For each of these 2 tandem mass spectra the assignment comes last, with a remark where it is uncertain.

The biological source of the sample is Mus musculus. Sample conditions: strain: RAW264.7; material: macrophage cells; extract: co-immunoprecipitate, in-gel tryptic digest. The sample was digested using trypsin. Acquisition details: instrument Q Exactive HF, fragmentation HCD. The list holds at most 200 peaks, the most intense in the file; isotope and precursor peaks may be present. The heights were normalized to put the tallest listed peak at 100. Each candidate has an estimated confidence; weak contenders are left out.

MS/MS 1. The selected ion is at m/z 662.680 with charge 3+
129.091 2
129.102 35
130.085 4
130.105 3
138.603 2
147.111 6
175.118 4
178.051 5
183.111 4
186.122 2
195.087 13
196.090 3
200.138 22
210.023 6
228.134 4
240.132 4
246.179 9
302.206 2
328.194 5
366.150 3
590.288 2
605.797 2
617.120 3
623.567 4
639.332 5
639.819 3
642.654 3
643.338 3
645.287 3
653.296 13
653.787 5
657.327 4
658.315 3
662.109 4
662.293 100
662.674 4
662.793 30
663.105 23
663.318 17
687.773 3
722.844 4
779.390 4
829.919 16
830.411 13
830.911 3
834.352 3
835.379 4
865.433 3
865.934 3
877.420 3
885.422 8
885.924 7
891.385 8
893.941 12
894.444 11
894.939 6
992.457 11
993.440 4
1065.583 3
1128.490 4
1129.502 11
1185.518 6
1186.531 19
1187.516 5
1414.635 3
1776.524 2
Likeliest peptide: AKQTLENERGE(cam)LANEVK
Chance of being right: 10%
Runners-up: AKQTLE(cam)NERGELANEVK [10%]; AKQTLENE(cam)RGELANEVK [10%]; another sequence or form [70%]
Positional isomers that this scan does not fully resolve.
Neutral mass: 1985.018 Da
Assignments (top candidate): 129.102 is y1-H2O; 130.085 is y1-NH3; 130.105 is y1-H2O isotope; 147.111 is y1; 183.111 is b2-NH3; 200.138 is b2; 246.179 is y2; 328.194 is b3; 657.327 is b11++; 658.315 is y11++; 662.674 is precursor+++; 722.844 is y12++; 779.390 is y13++; 829.919 is y14++; 885.422 is y15-NH3++; 885.924 is y15-NH3++ isotope; 893.941 is y15++; 894.444 is y15++ isotope; 894.939 is y15++ 2nd isotope

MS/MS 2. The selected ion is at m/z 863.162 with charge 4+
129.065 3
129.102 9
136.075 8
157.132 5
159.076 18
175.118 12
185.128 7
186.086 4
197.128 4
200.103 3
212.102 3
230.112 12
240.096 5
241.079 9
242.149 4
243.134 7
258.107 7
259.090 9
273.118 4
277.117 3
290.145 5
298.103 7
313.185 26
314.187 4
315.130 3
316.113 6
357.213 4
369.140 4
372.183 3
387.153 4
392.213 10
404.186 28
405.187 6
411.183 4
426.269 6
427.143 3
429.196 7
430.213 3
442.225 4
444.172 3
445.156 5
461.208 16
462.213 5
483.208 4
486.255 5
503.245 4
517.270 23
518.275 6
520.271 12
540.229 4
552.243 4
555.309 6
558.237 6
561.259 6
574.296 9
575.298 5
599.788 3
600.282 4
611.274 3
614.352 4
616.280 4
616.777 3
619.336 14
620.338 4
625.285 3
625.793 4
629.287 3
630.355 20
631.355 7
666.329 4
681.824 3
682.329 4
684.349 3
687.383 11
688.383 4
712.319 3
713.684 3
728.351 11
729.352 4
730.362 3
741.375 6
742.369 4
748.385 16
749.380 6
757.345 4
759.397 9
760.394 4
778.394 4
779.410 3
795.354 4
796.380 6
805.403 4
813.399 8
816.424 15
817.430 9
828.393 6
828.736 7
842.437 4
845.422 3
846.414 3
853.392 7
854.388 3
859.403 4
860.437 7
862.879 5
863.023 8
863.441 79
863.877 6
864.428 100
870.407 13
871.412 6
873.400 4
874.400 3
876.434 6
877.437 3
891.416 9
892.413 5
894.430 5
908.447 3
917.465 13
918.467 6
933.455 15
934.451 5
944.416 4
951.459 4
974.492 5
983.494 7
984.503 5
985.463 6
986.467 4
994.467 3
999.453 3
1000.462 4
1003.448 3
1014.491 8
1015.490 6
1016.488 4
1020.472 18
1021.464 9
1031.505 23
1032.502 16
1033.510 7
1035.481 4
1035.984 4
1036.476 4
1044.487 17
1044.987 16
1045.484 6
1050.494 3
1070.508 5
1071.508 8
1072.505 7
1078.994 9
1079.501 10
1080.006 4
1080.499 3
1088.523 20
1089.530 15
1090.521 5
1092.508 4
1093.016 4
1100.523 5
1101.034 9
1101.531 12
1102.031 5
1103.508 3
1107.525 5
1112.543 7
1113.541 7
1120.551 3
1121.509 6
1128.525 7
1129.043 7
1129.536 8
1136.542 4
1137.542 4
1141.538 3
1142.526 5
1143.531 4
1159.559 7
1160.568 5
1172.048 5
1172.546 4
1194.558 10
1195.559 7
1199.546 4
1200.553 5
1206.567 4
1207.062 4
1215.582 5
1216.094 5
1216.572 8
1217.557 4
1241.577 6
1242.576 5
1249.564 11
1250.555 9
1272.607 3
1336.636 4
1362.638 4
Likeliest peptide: KDIENQYETQITQIEH(cam)EVSSSGQEVQSSAK
Chance of being right: 45%
Runners-up: KDIENQYETQITQIE(cam)HEVSSSGQEVQSSAK [30%]; KDIENQYETQITQIEHE(cam)VSSSGQEVQSSAK [15%]
Positional isomers that this scan does not fully resolve.
Protein's organism: Homo sapiens
Neutral mass: 3448.619 Da
Assignments (top candidate): 129.102 is y1-H2O; 136.075 is Y immonium; 273.118 is internal SGQ; 315.130 is internal GQE; 357.213 is b3; 392.213 is y4; 430.213 is y8-NH3++; 486.255 is b4; 503.245 is y5-NH3; 520.271 is y5; 552.243 is b9-H2O++; 561.259 is b9++; 616.280 is b10-H2O++; 616.777 is b10-H2O++ isotope; 619.336 is y6; 620.338 is y6 isotope; 625.285 is b10++; 625.793 is b10++ isotope; 681.824 is b11++; 682.329 is b11++ isotope; 728.351 is b6; 729.352 is b6 isotope; 730.362 is b6 2nd isotope; 748.385 is y7; 796.380 is b13++; 859.403 is y8-NH3; 873.400 is y16++; 876.434 is y8; 877.437 is y8 isotope; 891.416 is b7; 892.413 is b7 isotope; 908.447 is b15-H2O++; 917.465 is b15++; 933.455 is y9; 934.451 is y9 isotope; 944.416 is b24+++; 985.463 is y18-NH3++; 1003.448 is b8-NH3; 1014.491 is b16++; 1020.472 is b8; 1035.481 is y19-H2O++; 1035.984 is y19-H2O++ isotope; 1044.487 is y19++; 1044.987 is y19++ isotope; 1045.484 is y19++ 2nd isotope; 1070.508 is b17-NH3++; 1078.994 is b17++; 1079.501 is b17++ isotope; 1080.006 is b17++ 2nd isotope; 1080.499 is b17++ 3rd isotope; 1092.508 is y20-NH3++; 1093.016 is y20-NH3++ isotope; 1101.034 is y20++; 1101.531 is y20++ isotope; 1102.031 is y20++ 2nd isotope; 1103.508 is b9-H2O; 1107.525 is y11; 1121.509 is b9; 1128.525 is b18++; 1172.048 is b19++; 1172.546 is b19++ isotope; 1194.558 is y12; 1195.559 is y12 isotope; 1206.567 is b20-H2O++; 1207.062 is b20-H2O++ isotope; 1215.582 is b20++; 1216.094 is b20++ isotope; 1249.564 is b10; 1362.638 is b11